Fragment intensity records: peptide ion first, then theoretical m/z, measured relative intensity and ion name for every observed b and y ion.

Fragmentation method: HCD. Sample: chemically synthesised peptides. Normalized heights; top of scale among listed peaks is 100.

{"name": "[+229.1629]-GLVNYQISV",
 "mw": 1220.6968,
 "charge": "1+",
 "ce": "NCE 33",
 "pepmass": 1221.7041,
 "peakList": [[205.118, 1, "y2"], [287.192, 18, "b1"], [400.276, 56, "b2"], [499.344, 56, "b3"], [613.387, 74, "b4"], [776.450, 50, "b5"], [904.509, 100, "b6"], [1017.593, 33, "b7"], [1104.625, 12, "b8"]]}

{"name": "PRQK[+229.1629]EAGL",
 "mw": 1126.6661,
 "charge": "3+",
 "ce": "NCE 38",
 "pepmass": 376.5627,
 "peakList": [[132.102, 65, "y1"], [189.123, 33, "y2"], [191.614, 6, "b3²⁺"], [254.161, 34, "b2"], [370.242, 35, "b4²⁺"], [382.220, 8, "b3"], [434.764, 100, "b5²⁺"], [470.282, 12, "b6²⁺"], [498.793, 43, "b7²⁺"], [515.814, 8, "y7²⁺"]]}

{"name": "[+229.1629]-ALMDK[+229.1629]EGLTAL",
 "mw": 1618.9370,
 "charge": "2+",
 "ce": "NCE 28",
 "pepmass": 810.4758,
 "peakList": [[203.139, 2, "y2"], [301.207, 18, "b1"], [414.291, 14, "b2"], [509.312, 7, "b5²⁺"], [545.332, 7, "b3"], [573.833, 31, "b6²⁺"], [602.344, 11, "b7²⁺"], [658.886, 61, "b8²⁺"], [660.359, 44, "b4"], [709.410, 77, "b9²⁺"], [744.928, 100, "b10²⁺"], [960.593, 32, "y7"], [1075.620, 6, "y8"], [1146.659, 2, "b6"], [1206.660, 8, "y9"], [1316.765, 2, "b8"], [1319.744, 8, "y10"]]}

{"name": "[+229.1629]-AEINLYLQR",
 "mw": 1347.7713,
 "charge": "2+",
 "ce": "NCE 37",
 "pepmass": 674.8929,
 "peakList": [[175.119, 74, "y1"], [301.207, 28, "b1"], [303.178, 11, "y2"], [416.262, 9, "y3"], [430.250, 48, "b2"], [543.334, 24, "b3"], [579.325, 13, "y4"], [657.377, 100, "b4"], [692.409, 9, "y5"], [770.461, 93, "b5"], [806.452, 15, "y6"], [919.536, 30, "y7"], [933.524, 59, "b6"], [1046.608, 15, "b7"], [1048.579, 24, "y8"], [1174.667, 17, "b8"]]}

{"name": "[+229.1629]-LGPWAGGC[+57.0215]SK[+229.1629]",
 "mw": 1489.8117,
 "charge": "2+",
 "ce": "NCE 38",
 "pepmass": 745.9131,
 "peakList": [[343.254, 100, "b1"], [376.276, 37, "y1"], [400.276, 72, "b2"], [463.308, 26, "y2"], [497.328, 4, "b3"], [546.279, 6, "y8²⁺"], [574.790, 5, "y9²⁺"], [623.338, 17, "y3"], [680.360, 28, "y4"], [683.408, 31, "b4"], [737.381, 99, "y5"], [754.445, 34, "b5"], [808.418, 67, "y6"], [811.466, 9, "b6"], [868.488, 7, "b7"], [994.498, 16, "y7"], [1028.519, 6, "b8"], [1091.551, 30, "y8"], [1115.551, 3, "b9"], [1148.572, 58, "y9"]]}

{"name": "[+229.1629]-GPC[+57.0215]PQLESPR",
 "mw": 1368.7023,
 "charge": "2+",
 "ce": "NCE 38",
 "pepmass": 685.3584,
 "peakList": [[175.119, 42, "y1"], [272.172, 38, "y2"], [287.192, 61, "b1"], [359.204, 90, "y3"], [384.244, 4, "b2"], [413.725, 4, "y7²⁺"], [488.246, 14, "y4"], [542.266, 3, "y9²⁺"], [544.275, 100, "b3"], [601.330, 10, "y5"], [729.389, 5, "y6"], [769.386, 62, "b5"], [826.442, 45, "y7"], [882.471, 28, "b6"], [986.472, 7, "y8"], [1011.513, 56, "b7"], [1083.525, 38, "y9"], [1098.545, 29, "b8"]]}

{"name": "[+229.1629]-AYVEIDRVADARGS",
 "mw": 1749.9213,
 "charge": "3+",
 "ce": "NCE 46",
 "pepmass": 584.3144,
 "peakList": [[301.207, 75, "b1"], [319.172, 43, "y3"], [390.210, 36, "y4"], [416.225, 34, "y8²⁺"], [464.271, 100, "b2"], [473.739, 3, "y9²⁺"], [530.281, 13, "y10²⁺"], [563.339, 56, "b3"], [576.274, 4, "y6"], [675.342, 9, "y7"], [692.382, 63, "b4"], [725.868, 2, "y13²⁺"], [805.466, 5, "b5"], [831.443, 2, "y8"], [920.493, 16, "b6"]]}

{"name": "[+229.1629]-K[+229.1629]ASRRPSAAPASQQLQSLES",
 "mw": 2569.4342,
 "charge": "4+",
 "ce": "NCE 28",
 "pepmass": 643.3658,
 "peakList": [[106.050, 4, "y1"], [235.092, 13, "y2"], [348.177, 4, "y3"], [435.209, 5, "y4"], [461.958, 4, "b9³⁺"], [517.988, 3, "b11³⁺"], [546.998, 6, "b12³⁺"], [563.267, 4, "y5"], [589.685, 28, "b13³⁺"], [632.371, 100, "b14³⁺"], [670.065, 76, "b15³⁺"], [712.752, 73, "b16³⁺"], [741.762, 58, "b17³⁺"], [779.457, 27, "b18³⁺"], [822.471, 6, "b19³⁺"], [884.023, 2, "b13²⁺"], [948.052, 3, "b14²⁺"], [1004.594, 2, "b15²⁺"]]}